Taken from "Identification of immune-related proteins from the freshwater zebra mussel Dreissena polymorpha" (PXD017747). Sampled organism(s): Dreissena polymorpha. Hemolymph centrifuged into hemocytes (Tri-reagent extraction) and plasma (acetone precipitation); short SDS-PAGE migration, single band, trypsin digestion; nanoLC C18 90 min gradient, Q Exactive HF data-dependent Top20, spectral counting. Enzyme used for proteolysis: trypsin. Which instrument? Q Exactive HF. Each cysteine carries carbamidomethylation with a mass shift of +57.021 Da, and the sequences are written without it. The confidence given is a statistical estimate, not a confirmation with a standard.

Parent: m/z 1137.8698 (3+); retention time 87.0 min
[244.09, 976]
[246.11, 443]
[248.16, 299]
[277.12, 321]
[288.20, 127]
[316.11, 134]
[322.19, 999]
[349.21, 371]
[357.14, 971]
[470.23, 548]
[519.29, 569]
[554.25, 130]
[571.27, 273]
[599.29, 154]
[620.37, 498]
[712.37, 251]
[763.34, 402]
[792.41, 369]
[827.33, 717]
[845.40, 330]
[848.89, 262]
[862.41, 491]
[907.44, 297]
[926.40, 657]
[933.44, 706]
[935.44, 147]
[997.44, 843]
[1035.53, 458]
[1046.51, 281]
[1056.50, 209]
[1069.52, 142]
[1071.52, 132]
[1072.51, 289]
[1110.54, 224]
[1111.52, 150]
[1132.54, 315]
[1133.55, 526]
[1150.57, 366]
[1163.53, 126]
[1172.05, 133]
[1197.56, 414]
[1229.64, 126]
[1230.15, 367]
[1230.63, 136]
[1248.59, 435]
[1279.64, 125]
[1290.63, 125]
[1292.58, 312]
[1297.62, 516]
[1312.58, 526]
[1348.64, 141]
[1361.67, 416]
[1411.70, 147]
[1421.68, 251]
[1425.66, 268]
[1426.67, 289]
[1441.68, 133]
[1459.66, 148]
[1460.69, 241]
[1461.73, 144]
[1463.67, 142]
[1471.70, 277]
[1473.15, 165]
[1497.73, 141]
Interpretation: EKMDLIDLEDEQIDAEVLDSLAVNM(ox)EDFR
Assignment confidence: 90%
Modifications: oxidation on M25
Formula: C144H231N35O56S2
Calculated mass: 3410.5745 Da
Error: +3.8 ppm
Matched intensity: 46%
Cleavages seen: 10 of 28
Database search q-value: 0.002
Peaks accounted for: 244.09: b4-NH3++, 316.11: int DAE, 322.19: y2, 599.29: y10++, 712.37: b6-H2O, 763.34: y6-CH4SO, 827.33: y6, 845.40: b7, 862.41: y7-CH4SO, 926.40: y7, 933.44: y8-CH4SO, 997.44: y8, 1069.52: b9-H2O, 1110.54: y9, 1133.55: y10-CH4SO, 1197.56: y10, 1248.59: y11-CH4SO, 1312.58: y11, 1361.67: y12-CH4SO, 1425.66: y12, 1426.67: y12 isotope, 1459.66: b12